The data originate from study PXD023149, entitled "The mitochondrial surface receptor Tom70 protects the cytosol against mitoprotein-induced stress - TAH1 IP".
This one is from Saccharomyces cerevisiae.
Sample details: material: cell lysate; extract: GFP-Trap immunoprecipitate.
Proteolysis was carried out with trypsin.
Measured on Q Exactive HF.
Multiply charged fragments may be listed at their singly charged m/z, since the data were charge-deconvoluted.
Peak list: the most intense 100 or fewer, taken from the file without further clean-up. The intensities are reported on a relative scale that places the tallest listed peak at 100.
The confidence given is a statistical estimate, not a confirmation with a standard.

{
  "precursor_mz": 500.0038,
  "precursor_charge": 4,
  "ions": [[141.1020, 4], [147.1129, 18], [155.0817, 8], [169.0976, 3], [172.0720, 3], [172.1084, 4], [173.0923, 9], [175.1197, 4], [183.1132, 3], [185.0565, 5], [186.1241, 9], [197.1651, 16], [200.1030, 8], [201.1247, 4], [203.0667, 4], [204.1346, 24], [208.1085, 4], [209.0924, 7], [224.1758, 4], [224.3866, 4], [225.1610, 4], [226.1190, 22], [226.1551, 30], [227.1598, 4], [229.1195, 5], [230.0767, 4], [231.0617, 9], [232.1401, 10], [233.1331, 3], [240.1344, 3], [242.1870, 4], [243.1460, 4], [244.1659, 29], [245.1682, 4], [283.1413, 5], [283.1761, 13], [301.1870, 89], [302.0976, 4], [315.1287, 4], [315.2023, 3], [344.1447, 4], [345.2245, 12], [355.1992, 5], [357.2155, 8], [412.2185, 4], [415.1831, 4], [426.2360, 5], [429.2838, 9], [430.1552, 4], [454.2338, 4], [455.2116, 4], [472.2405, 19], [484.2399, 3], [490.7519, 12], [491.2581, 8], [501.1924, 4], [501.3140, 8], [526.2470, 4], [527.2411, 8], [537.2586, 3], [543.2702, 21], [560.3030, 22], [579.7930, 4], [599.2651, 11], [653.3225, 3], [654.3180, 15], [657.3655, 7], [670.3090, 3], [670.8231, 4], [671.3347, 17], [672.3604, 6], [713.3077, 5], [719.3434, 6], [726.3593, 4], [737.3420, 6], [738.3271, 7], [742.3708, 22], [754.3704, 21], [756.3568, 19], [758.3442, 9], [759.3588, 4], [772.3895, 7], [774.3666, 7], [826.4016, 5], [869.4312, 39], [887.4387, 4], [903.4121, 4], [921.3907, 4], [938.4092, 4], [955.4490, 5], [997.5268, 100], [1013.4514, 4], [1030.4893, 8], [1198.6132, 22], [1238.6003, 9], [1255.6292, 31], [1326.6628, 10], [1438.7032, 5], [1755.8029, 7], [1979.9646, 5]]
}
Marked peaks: {"147.1129": "y1", "204.1346": "y2", "301.1870": "y3", "429.2838": "y4", "657.3655": "y6", "772.3895": "y7", "1030.4893": "y9", "579.7930": "y10++", "1255.6292": "y11", "1326.6628": "y12", "1755.8029": "y16", "242.1870": "b2", "357.2155": "b3", "472.2405": "b4", "543.2702": "b5", "671.3347": "b6", "742.3708": "b7", "670.8231": "b12++", "186.1241": "y2-H2O", "283.1761": "y3-H2O", "754.3704": "y7-H2O", "1013.4514": "y9-NH3", "1238.6003": "y11-NH3", "719.3434": "y13-NH3++", "224.1758": "b2-H2O", "225.1610": "b2-NH3", "454.2338": "b4-H2O", "455.2116": "b4-NH3", "526.2470": "b5-NH3", "653.3225": "b6-H2O", "654.3180": "b6-NH3", "302.0976": "N[Deamidated]DA internal", "315.1287": "DAQ internal", "344.1447": "LN[Deamidated]D internal", "355.1992": "PKE internal", "415.1831": "LN[Deamidated]DA internal", "426.2360": "APKE internal", "430.1552": "N[Deamidated]DAQ internal", "484.2399": "PKEE internal", "599.2651": "PKEED internal", "713.3077": "PKEEDN internal"}
Sequences that fit:
- KLN[Deamidated]DAQAPKEEDNNKPGK	98%
Mods: deamidation on N3; Calculated monoisotopic mass: 1995.9861 Da; Intensity explained: 45%; Backbone bonds with an ion: 14 of 17; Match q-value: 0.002; Protein match: Immunoglobulin G-binding protein A (spa, P38507); Protein positions: 319-336; Measured neutral mass: 1995.986 Da